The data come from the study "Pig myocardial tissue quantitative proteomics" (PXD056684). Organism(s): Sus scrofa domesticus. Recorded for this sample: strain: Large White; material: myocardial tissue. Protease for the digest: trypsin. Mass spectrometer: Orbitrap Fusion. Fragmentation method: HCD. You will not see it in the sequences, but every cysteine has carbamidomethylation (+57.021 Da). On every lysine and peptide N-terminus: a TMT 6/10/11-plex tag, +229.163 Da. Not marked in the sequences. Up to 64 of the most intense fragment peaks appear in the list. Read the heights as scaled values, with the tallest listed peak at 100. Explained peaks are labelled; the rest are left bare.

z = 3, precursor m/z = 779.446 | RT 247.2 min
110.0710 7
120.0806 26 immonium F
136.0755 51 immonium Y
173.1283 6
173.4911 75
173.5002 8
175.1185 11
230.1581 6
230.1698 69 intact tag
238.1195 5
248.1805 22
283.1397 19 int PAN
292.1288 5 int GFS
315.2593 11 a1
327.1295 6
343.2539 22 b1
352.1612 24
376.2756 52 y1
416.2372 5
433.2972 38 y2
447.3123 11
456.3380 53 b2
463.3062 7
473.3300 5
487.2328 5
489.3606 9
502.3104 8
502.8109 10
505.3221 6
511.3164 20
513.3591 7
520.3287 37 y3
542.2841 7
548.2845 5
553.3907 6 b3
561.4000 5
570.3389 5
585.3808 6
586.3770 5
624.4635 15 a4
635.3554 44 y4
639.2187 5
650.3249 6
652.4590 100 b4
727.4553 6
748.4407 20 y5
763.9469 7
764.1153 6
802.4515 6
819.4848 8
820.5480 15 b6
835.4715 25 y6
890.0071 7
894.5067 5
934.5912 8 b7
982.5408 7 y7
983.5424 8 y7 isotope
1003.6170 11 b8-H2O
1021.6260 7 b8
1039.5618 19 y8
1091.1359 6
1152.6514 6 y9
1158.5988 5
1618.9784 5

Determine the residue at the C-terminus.
K (lysine).

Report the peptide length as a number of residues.
18 amino acid residues.

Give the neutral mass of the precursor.
2335.316 Da, calculated as (m/z − 1.00728) × 3.

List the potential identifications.
LIPVPANSYLGFSIDSGK 99%